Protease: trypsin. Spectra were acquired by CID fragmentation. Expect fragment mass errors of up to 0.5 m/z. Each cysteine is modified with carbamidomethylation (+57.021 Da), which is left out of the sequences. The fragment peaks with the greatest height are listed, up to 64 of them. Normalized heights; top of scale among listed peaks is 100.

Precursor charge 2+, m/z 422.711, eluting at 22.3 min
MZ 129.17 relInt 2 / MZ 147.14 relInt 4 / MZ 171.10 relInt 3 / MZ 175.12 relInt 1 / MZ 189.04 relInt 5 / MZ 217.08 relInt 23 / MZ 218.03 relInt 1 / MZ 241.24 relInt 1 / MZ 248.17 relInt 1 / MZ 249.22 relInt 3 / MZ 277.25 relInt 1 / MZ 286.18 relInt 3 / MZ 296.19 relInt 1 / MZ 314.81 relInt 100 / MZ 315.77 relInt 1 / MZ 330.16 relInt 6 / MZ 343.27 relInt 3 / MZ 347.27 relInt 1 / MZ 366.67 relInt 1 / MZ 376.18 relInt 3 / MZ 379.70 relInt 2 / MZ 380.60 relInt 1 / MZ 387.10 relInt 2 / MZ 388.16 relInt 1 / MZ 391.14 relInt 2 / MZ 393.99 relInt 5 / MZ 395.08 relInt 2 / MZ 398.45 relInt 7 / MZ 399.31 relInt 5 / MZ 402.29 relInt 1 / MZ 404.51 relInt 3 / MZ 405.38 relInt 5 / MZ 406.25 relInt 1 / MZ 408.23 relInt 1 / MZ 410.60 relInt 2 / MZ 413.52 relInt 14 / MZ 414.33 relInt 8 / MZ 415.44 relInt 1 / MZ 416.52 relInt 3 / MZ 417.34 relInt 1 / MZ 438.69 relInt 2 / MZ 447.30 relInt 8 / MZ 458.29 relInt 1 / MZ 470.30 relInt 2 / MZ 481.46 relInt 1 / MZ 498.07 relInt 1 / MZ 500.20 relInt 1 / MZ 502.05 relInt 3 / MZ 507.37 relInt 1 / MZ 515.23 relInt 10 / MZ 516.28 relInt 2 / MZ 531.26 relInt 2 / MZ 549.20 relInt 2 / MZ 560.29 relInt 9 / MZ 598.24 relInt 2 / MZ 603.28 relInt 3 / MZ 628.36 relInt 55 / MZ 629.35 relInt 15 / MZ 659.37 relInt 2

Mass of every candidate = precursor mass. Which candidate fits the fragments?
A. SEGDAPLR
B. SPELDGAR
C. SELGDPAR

Select C (SELGDPAR). Matched ions (b and y): 5 for A, 2 for B and 10 for C.

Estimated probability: 0.99
Ions assigned:
189.04: a2+
217.08: b2+
314.81: y6++
330.16: b3+
343.27: y3+
387.10: b4+
413.52: precursor-H2O++
515.23: y5+
516.28: y5+ 13C
628.36: y6+
629.35: y6+ 13C